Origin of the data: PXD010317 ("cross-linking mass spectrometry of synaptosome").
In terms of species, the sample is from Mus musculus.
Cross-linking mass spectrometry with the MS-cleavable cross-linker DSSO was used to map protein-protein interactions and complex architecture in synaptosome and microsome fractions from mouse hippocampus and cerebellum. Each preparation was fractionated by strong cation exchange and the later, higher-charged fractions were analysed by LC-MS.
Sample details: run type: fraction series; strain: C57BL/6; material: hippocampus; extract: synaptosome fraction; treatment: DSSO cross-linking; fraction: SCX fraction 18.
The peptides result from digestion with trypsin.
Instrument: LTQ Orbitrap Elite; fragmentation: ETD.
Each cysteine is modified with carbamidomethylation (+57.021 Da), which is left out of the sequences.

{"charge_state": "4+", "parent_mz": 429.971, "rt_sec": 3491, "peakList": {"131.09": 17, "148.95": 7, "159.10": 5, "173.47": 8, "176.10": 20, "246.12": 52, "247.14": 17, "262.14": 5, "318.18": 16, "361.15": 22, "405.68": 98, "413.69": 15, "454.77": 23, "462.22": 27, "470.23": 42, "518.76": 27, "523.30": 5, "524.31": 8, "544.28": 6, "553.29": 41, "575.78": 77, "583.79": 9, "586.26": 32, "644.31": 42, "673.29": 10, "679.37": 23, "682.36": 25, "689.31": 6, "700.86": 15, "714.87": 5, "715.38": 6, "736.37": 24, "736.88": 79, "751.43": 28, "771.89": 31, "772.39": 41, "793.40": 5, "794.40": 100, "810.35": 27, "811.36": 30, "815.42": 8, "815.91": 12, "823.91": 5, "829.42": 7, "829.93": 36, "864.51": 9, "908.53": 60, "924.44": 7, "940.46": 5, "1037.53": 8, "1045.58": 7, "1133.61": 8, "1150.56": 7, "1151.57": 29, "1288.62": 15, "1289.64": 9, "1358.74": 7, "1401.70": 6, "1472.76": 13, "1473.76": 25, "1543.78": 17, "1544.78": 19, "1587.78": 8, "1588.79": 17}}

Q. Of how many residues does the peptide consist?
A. 16 residues in total.

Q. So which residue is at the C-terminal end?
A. That is lysine (K).

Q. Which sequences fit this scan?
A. ASAALHNIIHSQPDDK
Chance of being right: 0.99
Close rivals: none in contention

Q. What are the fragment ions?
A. 794.40: c15++, 405.68: z7++, 736.88: c14++, 575.78: z10++, 908.53: c9, 246.12: z2, 644.31: z11++, 772.39: z14++ 13C, 586.26: z5, 771.89: z14++, 811.36: z7+H, 1151.57: z10+H, 810.35: z7, 462.22: z8++, 518.76: z9++, 682.36: c7, 736.37: z13++, 454.77: c9++, 679.37: c13++, 361.15: z3, 176.10: c2, 1544.78: z14+H 13C, 247.14: c3, 1543.78: z14+H, 131.09: z1, 318.18: c4, 700.86: z12++, 1472.76: c14, 673.29: z6, 1037.53: z9+H, 1587.78: c15, 924.44: z8+H, 1150.56: z10, 1401.70: z12+H, 689.31: y6, 523.30: c10++, 262.14: y2

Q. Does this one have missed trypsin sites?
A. No missed sites.

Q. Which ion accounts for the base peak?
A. Peak m/z 794.40 -> c15++: the first 15 residues (ASAALHNIIHSQPDD), charge 2+.

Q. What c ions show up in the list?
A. c2, c3, c4, c7, c9, c10, c13, c14 and c15.